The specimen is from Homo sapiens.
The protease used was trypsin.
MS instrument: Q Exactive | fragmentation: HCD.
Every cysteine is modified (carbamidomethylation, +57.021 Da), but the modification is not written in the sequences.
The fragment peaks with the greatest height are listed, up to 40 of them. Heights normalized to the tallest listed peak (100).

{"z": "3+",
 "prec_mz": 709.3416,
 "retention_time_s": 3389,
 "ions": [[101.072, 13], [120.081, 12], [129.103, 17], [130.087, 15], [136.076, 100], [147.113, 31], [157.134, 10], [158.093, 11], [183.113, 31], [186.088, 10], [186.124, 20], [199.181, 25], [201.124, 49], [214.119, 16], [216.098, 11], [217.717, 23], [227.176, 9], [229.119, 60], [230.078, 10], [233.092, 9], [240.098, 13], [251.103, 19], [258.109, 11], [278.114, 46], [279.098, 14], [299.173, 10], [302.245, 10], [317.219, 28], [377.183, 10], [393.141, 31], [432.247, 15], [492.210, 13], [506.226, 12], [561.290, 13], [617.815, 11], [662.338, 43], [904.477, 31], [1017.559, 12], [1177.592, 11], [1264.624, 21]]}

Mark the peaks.
  147.113 y1
  317.219 y3
  432.247 y4
  561.290 y5
  662.338 y6
  904.477 y7
  1017.559 y8
  1177.592 y9
  1264.624 y10
  229.119 b2
  506.226 b4
  129.103 y1-H2O
  130.087 y1-NH3
  201.124 a2
  186.124 internal NV-CO
  214.119 internal NV
  216.098 internal QS
  240.098 internal EQ-H2O
  251.103 internal DY-CO
  258.109 internal EQ
  278.114 internal YN
  279.098 internal DY
  377.183 internal YNV
  393.141 internal DYN
  492.210 internal DYNV
  101.072 immonium Q
  136.076 immonium Y

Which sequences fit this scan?
IDYNVEQSCIK[GG]TEDGLK (99%)